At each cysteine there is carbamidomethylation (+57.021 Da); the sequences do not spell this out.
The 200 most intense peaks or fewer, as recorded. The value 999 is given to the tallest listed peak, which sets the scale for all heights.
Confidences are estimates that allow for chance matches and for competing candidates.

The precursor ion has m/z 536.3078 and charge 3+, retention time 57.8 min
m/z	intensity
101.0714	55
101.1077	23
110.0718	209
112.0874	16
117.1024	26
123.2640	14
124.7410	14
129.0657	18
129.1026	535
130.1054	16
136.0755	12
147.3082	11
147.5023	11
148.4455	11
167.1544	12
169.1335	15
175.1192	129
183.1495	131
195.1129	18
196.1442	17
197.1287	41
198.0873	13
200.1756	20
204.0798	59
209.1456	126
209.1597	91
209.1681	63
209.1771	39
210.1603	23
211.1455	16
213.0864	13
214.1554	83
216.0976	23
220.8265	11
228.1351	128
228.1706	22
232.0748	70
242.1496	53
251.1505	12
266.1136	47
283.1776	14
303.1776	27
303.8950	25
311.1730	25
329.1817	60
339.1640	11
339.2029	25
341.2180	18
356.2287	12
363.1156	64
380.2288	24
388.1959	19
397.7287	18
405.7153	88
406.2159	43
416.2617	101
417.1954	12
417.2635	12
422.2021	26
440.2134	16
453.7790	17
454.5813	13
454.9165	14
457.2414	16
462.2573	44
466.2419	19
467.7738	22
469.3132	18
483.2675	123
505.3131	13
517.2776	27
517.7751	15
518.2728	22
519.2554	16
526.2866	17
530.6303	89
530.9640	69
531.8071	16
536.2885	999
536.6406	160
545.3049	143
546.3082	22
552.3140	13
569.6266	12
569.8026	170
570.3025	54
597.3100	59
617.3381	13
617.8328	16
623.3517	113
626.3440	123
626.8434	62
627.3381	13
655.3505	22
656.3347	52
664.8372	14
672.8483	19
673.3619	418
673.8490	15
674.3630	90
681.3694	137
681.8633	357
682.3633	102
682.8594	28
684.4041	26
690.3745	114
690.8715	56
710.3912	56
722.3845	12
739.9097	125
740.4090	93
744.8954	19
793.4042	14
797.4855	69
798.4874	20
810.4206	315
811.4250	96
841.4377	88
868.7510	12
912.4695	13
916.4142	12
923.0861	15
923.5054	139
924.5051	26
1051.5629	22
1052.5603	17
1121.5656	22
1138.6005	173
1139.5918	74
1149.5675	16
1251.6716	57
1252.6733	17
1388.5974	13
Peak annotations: y(5) = 673.3619; y(11)-NH3++ = 681.8633; y(6) = 810.4206; imm(H) = 110.0718; y(9) = 1138.6005; y(9)++ = 569.8026; y(4) = 545.3049; y(7) = 923.5054; y(11)-H2O++ = 681.3694; y(1) = 175.1192; int(VQ) = 228.1351; y(12)++ = 739.9097; y(10)++ = 626.3440; y(11)++ = 690.3745; y(11)-NH3++ 13C = 682.3633; y(3) = 416.2617; y(6) 13C = 811.4250; y(12)++ 13C = 740.4090; y(5) 13C = 674.3630; prec-NH3+++ = 530.6303; y(6)++ = 405.7153; int(QI-CO) = 214.1554; prec-NH3+++ 13C = 530.9640; b(7) = 797.4855; y(10)++ 13C = 626.8434; int(QIS) = 329.1817; y(10) = 1251.6716; y(11)++ 13C = 690.8715; imm(Q) = 101.0714; y(9)++ 13C = 570.3025; int(QI) = 242.1496; y(5)-NH3 = 656.3347; y(7)++ = 462.2573; y(6)++ 13C = 406.2159; y(11)-NH3++ 13C2 = 682.8594; y(2) = 303.1776; y(8)-H2O++ = 517.2776; y(7) 13C = 924.5051; b(6) = 684.4041; b(3)-NH3 = 339.2029; int(QIS-H2O) = 311.1730; a(1) = 101.1077; b(2)-H2O = 210.1603; int(SQ) = 216.0976; y(8) = 1051.5629; y(5)-H2O = 655.3505; y(9)-NH3 = 1121.5656; b(2) = 228.1706; b(8)++ = 467.7738; y(4) 13C = 546.3082; a(2) = 200.1756; b(7) 13C = 798.4874; int(SQLH) = 466.2419; int(VQI) = 341.2180; b(4) = 469.3132; y(8) 13C = 1052.5603; y(8)++ = 526.2866; y(10) 13C = 1252.6733; imm(R-NH3) = 112.0874; y(10)-NH3++ = 617.8328; b(2)-NH3 = 211.1455; int(QISQ) = 457.2414; b(9)++ = 531.8071; y(8)-H2O++ 13C = 517.7751; int(SQ-H2O) = 198.0873; y(10)-H2O++ = 617.3381; b(3) = 356.2287; int(LH) = 251.1505; y(3) 13C = 417.2635
Match: KVQISQLHQEIQR 0.99
PTMs: none | Molecular formula: C69H119N23O21 | Calculated mass: 1605.8951 Da | Precursor mass error: +4.0 ppm | Cleavages seen: 12 of 12 | Observed mass: 1605.902 Da | Order not fixed by the main ion series: none

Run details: The origin of the sample is Homo sapiens. Recorded for this sample: material: stimulated saliva; extract: LysC and trypsin digest; method: nano-LC C18 reversed phase, Q Exactive HF, top12 DDA HCD. Fragmentation: HCD.